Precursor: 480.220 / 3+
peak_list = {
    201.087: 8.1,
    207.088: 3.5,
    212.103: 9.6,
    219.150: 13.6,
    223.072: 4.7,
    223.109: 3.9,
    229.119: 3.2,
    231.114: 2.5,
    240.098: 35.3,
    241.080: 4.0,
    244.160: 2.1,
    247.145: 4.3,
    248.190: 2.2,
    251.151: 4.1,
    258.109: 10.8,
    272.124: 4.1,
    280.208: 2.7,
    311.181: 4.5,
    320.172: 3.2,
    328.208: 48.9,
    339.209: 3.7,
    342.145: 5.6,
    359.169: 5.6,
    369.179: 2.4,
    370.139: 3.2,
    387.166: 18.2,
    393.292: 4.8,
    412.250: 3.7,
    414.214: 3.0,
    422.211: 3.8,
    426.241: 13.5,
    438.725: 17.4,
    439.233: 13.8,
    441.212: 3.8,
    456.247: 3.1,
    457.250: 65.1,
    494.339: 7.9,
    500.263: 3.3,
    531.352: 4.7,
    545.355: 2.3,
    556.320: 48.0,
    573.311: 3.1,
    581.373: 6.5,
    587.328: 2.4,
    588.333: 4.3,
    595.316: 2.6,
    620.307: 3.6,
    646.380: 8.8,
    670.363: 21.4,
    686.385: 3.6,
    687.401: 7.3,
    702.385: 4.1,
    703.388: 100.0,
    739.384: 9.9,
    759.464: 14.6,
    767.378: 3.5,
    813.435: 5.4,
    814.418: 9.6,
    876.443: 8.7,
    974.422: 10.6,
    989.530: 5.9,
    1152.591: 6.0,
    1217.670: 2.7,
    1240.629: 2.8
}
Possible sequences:
1. TSYLHS[Phospho]PFSTGR[Label:13C(6)] (confidence 99%)
PTMs: phosphorylation on S6 and a heavy SILAC label on R12
Formula: C54[13C]6H90N17O22P
Theoretical neutral mass: 1437.6385 Da
Matched intensity: 15%
Bond coverage: 5 of 11
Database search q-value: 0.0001
Protein's organism: Homo sapiens
Order not fixed by the main ion series: T1-L4, H5-S6, T10-R12
Marked peaks: 339.209 y3; 426.241 y4; 438.725 y8-H3PO4²⁺; 573.311 y5; 670.363 y6; 739.384 y7-H3PO4; 876.443 y8-H3PO4; 974.422 y8; 989.530 y9-H3PO4; 1152.591 y10-H3PO4

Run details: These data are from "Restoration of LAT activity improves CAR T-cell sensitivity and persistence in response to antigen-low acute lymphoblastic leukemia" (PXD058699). The material is from Homo sapiens. For digestion, trypsin was used. Measured on Q Exactive HF-X. Multiply charged fragments may be listed at their singly charged m/z, since the data were charge-deconvoluted.